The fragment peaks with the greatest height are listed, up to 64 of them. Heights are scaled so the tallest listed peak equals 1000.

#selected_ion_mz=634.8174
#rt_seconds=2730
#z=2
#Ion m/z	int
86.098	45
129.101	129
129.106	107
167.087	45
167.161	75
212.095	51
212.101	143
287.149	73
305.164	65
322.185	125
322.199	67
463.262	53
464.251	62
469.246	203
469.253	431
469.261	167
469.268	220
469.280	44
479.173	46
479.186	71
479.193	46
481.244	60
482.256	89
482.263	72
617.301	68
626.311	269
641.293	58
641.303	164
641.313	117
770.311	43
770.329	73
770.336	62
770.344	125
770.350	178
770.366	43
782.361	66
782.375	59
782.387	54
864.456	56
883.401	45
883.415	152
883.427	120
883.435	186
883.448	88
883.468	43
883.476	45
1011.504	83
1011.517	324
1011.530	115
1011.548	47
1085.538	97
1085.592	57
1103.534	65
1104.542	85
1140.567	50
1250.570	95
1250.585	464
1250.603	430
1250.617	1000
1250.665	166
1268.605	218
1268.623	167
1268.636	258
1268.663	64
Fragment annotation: 86.10: L/I immonium, 305.16: y2-NH3, 322.19: y2, 469.25: y3, 482.26: b4-NH3, 626.31: parent-NH3^2, 641.30: y5, 770.34: y6, 782.36: b7-H2O, 883.43: y7, 1011.53: y8, 1085.54: b9-H2O, 1103.53: b9, 1104.54: b9 M+1, 1140.57: y9, 1268.62: parent
Peptide: QEKLEGDFRF (very strong)
Formula: C57H85N15O18
Precursor error: +0.4 ppm
Cleavages seen: 8 of 9
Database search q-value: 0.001
Protein: Lysosomal cobalamin transporter ABCD4 (ABCD4, O14678)
Position in protein: 215-224
Precursor neutral mass: 1267.620 Da

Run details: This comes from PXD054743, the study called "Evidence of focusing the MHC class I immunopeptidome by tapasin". Derived from Homo sapiens. Sample conditions: strain: LCL 721.220; material: B-lymphoblast cell line; genotype: HLA-B*44:05 W147A mutant with tapasin; extract: MHC class I immunoaffinity purified peptides, acid eluted; fraction: 1. No protease digestion was performed before the peptides were measured. The instrument used was TripleTOF 5600.